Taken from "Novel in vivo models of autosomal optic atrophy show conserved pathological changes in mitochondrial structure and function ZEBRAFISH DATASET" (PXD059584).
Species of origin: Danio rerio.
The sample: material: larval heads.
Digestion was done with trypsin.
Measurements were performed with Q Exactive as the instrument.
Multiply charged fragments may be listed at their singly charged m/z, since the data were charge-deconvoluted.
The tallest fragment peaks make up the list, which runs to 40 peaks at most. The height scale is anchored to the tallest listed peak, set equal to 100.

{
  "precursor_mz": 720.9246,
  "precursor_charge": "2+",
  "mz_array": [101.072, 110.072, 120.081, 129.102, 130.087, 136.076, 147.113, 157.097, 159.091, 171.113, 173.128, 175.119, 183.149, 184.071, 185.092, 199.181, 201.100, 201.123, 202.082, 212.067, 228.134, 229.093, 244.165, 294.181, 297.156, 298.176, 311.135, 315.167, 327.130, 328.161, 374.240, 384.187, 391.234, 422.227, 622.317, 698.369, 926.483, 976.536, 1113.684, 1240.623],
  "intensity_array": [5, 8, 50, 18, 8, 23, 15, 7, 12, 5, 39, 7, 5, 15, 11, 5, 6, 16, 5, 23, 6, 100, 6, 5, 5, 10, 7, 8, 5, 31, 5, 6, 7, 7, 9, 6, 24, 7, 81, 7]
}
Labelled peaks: y1 147.11, y3 374.24, y10 1113.68, b2 229.09, b3 328.16, y1-H2O 129.10, y1-NH3 130.09, b2-NH3 212.07, b3-NH3 311.14, b6-NH3 622.32, a2 201.10, int LN 228.13, int VPT 298.18
Top hit: NNVPTLTTLLNIK
Certainty: 0.90
Other possibilities: none in contention
PTMs: none; Formula: C64H113N17O20; Mass error: -0.1 ppm; Matched intensity: 51%; Protein: Uncharacterized protein tnxba isoform X1 (tnxba, A0AC58HJB9); Location: 1116-1128; Order not shown by the fragments: P4-L10, N11-I12